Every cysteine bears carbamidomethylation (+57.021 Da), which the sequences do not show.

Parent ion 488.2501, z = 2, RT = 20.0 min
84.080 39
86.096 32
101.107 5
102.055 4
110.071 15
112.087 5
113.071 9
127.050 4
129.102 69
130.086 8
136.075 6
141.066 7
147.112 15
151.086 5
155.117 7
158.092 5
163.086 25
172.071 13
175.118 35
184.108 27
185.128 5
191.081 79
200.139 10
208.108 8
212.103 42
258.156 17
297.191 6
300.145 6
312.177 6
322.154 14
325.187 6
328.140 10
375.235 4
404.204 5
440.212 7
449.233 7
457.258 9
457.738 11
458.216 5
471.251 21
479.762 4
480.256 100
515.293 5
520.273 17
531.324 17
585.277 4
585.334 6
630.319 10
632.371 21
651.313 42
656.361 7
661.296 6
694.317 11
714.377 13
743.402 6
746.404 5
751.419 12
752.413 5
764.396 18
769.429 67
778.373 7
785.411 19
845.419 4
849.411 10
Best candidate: (+26.02)-NAIMAHHR - 0.80 / something else - 0.20
Fragment annotation:
84.080 39 n/a
86.096 32 immonium L/I
101.107 5 n/a
102.055 4 n/a
110.071 15 immonium H
112.087 5 immonium R-NH3
113.071 9 a1
127.050 4 n/a
129.102 69 n/a
130.086 8 n/a
136.075 6 n/a
141.066 7 b1
147.112 15 n/a
151.086 5 n/a
155.117 7 n/a
158.092 5 y1-NH3
163.086 25 n/a
172.071 13 n/a
175.118 35 y1
184.108 27 a2
185.128 5 n/a
191.081 79 n/a
200.139 10 n/a
208.108 8 n/a
212.103 42 b2
258.156 17 n/a
297.191 6 a3
300.145 6 n/a
312.177 6 y2
322.154 14 n/a
325.187 6 b3
328.140 10 n/a
375.235 4 n/a
404.204 5 n/a
440.212 7 n/a
449.233 7 y3
457.258 9 n/a
457.738 11 n/a
458.216 5 n/a
471.251 21 n/a
479.762 4 n/a
480.256 100 n/a
515.293 5 n/a
520.273 17 y4
531.324 17 n/a
585.277 4 n/a
585.334 6 n/a
630.319 10 n/a
632.371 21 n/a
651.313 42 y5
656.361 7 n/a
661.296 6 n/a
694.317 11 n/a
714.377 13 n/a
743.402 6 n/a
746.404 5 n/a
751.419 12 n/a
752.413 5 n/a
764.396 18 y6
769.429 67 n/a
778.373 7 n/a
785.411 19 n/a
845.419 4 n/a
849.411 10 n/a

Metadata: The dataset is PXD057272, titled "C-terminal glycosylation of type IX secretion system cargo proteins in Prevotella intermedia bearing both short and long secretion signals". Derived from Prevotella intermedia ATCC 25611 = DSM 20706. The sample was digested using trypsin. Mass spectrometer: Orbitrap Fusion Lumos.